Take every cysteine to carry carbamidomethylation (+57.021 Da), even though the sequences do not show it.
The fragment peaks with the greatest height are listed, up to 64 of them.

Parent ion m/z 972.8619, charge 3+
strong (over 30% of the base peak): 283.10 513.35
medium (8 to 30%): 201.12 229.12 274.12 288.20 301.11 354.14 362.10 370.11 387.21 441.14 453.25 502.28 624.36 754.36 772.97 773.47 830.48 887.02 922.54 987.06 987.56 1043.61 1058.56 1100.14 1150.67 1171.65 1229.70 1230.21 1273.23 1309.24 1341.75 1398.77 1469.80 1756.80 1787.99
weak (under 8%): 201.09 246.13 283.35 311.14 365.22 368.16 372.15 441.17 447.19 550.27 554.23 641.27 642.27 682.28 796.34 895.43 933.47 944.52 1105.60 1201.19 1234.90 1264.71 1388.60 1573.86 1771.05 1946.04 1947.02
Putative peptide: EGNASGTTLLEALDAILPPARPTDKPLR
Reliability: high
Alternative assignments: none close
Mass error: -2.7 ppm
Bond coverage: 16 of 27
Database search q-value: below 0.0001
Observed mass: 2915.564 Da
Order not fixed by the main ion series: E1-N3, A15-L17, P19-P22, T23-D24, K25-P26, L27-R28
Assigned peaks: 288.20 -> y2, 513.35 -> y4, 365.22 -> y6^2, 1150.67 -> y10, 624.36 -> y11^2, 772.97 -> y14^2, 830.48 -> y15^2, 887.02 -> y16^2, 922.54 -> y17^2, 987.06 -> y18^2, 1043.61 -> y19^2, 1100.14 -> y20^2, 1201.19 -> y22^2, 1229.70 -> y23^2, 1273.23 -> y24^2, 301.11 -> b3, 372.15 -> b4, 1264.71 -> y24-NH3^2, 283.10 -> b3-H2O, 354.14 -> b4-H2O, 441.17 -> b5-H2O, 201.09 -> int(EA), 201.12 -> int(LD-CO), 229.12 -> int(LD), 773.47 -> y14^2 isotope, 1230.21 -> y23^2 isotope

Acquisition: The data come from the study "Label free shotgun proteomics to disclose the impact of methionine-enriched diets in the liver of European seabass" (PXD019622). Sample source (organism): Dicentrarchus labrax. The proteins were cleaved with trypsin. Instrument of acquisition: Q Exactive.